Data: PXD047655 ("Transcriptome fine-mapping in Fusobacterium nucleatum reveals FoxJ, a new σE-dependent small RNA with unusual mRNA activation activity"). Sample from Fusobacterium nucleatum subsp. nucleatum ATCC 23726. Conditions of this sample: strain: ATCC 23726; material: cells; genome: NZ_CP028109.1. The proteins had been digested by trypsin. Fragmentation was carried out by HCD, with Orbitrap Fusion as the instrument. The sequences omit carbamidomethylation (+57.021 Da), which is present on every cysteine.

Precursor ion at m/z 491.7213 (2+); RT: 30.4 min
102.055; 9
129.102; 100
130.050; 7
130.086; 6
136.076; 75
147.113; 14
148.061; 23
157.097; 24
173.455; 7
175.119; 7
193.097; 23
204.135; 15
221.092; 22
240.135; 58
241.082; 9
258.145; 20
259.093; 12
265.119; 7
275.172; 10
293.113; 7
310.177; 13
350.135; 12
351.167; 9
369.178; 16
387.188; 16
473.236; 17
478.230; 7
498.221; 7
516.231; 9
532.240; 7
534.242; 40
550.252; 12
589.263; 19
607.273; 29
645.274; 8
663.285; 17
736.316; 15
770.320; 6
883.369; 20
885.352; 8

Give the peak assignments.
148.061 [y1]; 534.242 [y4]; 663.285 [y5]; 883.369 [y7]; 157.097 [b2]; 130.050 [y1-H2O]; 259.093 [y2-H2O]; 516.231 [y4-H2O]; 645.274 [y5-H2O]; 129.102 [a2]; 193.097 [internal GY-CO]; 221.092 [internal GY]; 240.135 [internal EK-H2O]; 258.145 [internal EK]; 265.119 [internal YE-CO]; 293.113 [internal YE]; 350.135 [internal GYE]; 369.178 [internal EKE-H2O]; 387.188 [internal EKE]; 478.230 [internal GYEK]; 550.252 [internal YEKE]; 102.055 [immonium E]; 136.076 [immonium Y]

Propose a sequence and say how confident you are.
1. VGYEKEEE, 99%

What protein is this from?
DNA-directed RNA polymerase subunit omega (rpoZ, D5RF59), residues 67 to 74.

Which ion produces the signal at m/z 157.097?
It is b2 at m/z 157.097: the first 2 residues (VG), charge 1+.

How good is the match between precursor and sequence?
Against the calculated m/z of 491.7218, the error is -1.1 ppm.

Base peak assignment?
m/z 129.102 represents a2, namely the first 2 residues (VG), charge 1+, minus CO.